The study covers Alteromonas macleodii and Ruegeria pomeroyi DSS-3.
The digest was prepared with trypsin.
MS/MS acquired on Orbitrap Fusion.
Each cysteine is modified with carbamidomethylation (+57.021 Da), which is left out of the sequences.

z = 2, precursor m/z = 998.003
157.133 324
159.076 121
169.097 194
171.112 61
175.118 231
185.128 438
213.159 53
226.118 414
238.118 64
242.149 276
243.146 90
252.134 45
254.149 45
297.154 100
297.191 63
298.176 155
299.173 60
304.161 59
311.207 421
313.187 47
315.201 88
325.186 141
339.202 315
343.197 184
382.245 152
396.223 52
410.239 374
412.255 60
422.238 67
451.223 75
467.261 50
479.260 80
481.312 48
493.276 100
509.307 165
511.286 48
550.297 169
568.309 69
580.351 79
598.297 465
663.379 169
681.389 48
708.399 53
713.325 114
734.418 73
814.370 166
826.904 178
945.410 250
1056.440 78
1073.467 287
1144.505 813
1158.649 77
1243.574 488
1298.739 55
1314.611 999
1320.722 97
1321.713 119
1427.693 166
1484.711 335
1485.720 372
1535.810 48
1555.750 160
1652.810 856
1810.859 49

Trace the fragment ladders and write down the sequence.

For the precursor at m/z 998.003 in charge state 2+, the neutral mass is 1993.991 Da.

y ions in order from the C-terminus, measured from water plus a proton (19.018):
y1 175.118: +156.100 = R
y2 304.161: +129.043 = E
y4 598.297: +294.136 = tentatively F + F
y5 713.325: +115.028 = D
y6 814.370: +101.045 = T
y7 945.410: +131.040 = M
y8 1073.467: +128.057 = Q
y9 1144.505: +71.038 = A
y10 1243.574: +99.069 = V
y11 1314.611: +71.037 = A
y12 1427.693: +113.082 = L/I
y13 1484.711: +57.018 = G
y14 1555.750: +71.039 = A
y15 1652.810: +97.060 = P
What is left from the last y ion to MH+: 342.19 = possibly R + W

b ions: N-terminus first, starting mass one proton (1.007):
b2 185.128: +184.121 = possibly A + L/I
b3 242.149: +57.021 = G
b4 343.197: +101.048 = T
b6 511.286: +168.089 = possibly A + P
b7 568.309: +57.023 = G
b8 681.389: +113.080 = L/I

Result: <184.121>GTPAGLAVAQMTD<294.136>ER, incomplete where a mass is shown. Any L could be I.

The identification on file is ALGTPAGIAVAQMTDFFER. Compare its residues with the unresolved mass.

The gap of 184.121 is AL, calculated 184.121.
The gap of 294.136 is FF, calculated 294.137.
Whole peptide: calculated 1993.993 Da, measured 1993.991.

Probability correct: 99%
What each peak is: 175.118 = y1, 304.161 = y2, 598.297 = y4, 713.325 = y5, 814.370 = y6, 945.410 = y7, 1073.467 = y8, 1144.505 = y9, 1243.574 = y10, 1314.611 = y11, 1427.693 = y12, 1484.711 = y13, 1555.750 = y14, 1652.810 = y15, 826.904 = y15++, 1810.859 = y17, 185.128 = b2, 242.149 = b3, 343.197 = b4, 511.286 = b6, 568.309 = b7, 681.389 = b8, 1056.440 = y8-NH3, 325.186 = b4-H2O, 422.238 = b5-H2O, 493.276 = b6-H2O, 550.297 = b7-H2O, 663.379 = b8-H2O, 734.418 = b9-H2O, 157.133 = a2, 315.201 = a4, 159.076 = int(GT), 169.097 = int(PA), 171.112 = int(LG), 226.118 = int(PAG), 299.173 = int(VAQ), 313.187 = int(AGIA), 339.202 = int(PAGI), 410.239 = int(PAGIA), 509.307 = int(PAGIAV), 1485.720 = y13 13C